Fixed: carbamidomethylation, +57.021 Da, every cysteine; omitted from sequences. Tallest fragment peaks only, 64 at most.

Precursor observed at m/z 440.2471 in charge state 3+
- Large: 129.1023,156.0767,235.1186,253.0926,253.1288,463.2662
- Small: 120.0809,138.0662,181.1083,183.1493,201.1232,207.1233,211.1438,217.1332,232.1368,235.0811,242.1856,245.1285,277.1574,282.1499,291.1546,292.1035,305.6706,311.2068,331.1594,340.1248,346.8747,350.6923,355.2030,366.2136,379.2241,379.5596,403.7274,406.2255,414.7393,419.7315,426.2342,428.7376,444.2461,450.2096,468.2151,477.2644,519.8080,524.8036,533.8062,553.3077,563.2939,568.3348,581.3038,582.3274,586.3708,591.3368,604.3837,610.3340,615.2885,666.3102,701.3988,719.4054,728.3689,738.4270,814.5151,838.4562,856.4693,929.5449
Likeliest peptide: HDSKIKFPLPH
Assignment confidence: very high, 99%
Elemental formula: C62H95N17O15; Calculated mass: 1317.7194 Da; Explained intensity: 77%; Bonds covered: 10 of 10; From protein: Large ribosomal subunit protein eL20 (RPL18A, Q02543); Protein positions: 146-156; Organism: Homo sapiens; Neutral mass: 1317.719 Da; Termini: one end was not made by the enzyme
Assigned peaks: 156.0767 -> y1, 253.1288 -> y2, 366.2136 -> y3, 463.2662 -> y4, 232.1368 -> y4^2, 610.3340 -> y5, 305.6706 -> y5^2, 738.4270 -> y6, 591.3368 -> y10^2, 253.0926 -> b2, 340.1248 -> b3, 468.2151 -> b4, 581.3038 -> b5, 291.1546 -> b5^2, 355.2030 -> b6^2, 856.4693 -> b7, 428.7376 -> b7^2, 477.2644 -> b8^2, 533.8062 -> b9^2, 582.3274 -> b10^2, 138.0662 -> y1-H2O, 235.1186 -> y2-H2O, 235.0811 -> b2-H2O, 450.2096 -> b4-H2O, 563.2939 -> b5-H2O, 282.1499 -> b5-H2O^2, 838.4562 -> b7-H2O, 419.7315 -> b7-H2O^2, 524.8036 -> b9-H2O^2, 553.3077 -> a5, 183.1493 -> internal PL-CO, 211.1438 -> internal PL, 217.1332 -> internal FP-CO, 242.1856 -> internal KI, 245.1285 -> internal FP, 331.1594 -> internal DSK, 444.2461 -> internal DSKI, 120.0809 -> immonium F

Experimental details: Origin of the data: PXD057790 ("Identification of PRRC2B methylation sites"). Species: Homo sapiens. The sample: strain: HEK 293T; extract: chymotrypsin digest. Proteins were digested with chymotrypsin. The measurements used Q Exactive as the mass spectrometer and HCD for fragmentation.